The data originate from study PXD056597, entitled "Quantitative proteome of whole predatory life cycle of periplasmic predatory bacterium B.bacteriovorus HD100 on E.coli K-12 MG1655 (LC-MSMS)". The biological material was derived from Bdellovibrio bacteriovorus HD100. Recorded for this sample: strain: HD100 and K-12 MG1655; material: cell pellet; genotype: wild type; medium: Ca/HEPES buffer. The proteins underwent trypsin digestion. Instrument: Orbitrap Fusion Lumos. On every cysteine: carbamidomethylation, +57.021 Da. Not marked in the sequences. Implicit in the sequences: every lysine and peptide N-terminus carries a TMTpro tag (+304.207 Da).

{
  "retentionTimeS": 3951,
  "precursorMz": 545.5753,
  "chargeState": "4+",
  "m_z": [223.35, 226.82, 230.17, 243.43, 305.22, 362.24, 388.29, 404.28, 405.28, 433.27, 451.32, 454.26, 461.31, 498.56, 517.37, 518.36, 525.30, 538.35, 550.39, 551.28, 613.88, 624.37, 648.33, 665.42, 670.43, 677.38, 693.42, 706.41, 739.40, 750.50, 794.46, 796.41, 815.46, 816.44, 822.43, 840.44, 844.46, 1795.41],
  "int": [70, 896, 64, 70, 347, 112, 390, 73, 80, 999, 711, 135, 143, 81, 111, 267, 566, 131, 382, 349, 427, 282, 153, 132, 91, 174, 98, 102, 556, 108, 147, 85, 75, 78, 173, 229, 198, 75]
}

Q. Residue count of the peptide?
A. Residues: 11.

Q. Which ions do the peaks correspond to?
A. 451.32: y1, 525.30: b2, 739.40: b4, 613.88: y5^2, 550.39: y2, 305.22: intact tag, 624.37: b3, 840.44: b5, 677.38: KED internal, 822.43: b5-H2O, 794.46: y4, 665.42: y3, 362.24: b1, 693.42: b7^2, 670.43: y6^2, 815.46: b9^2

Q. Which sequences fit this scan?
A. GYVDTLKEDVK (confident)

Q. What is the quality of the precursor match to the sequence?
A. m/z calculated: 545.5752. Resulting error: +0.1 ppm.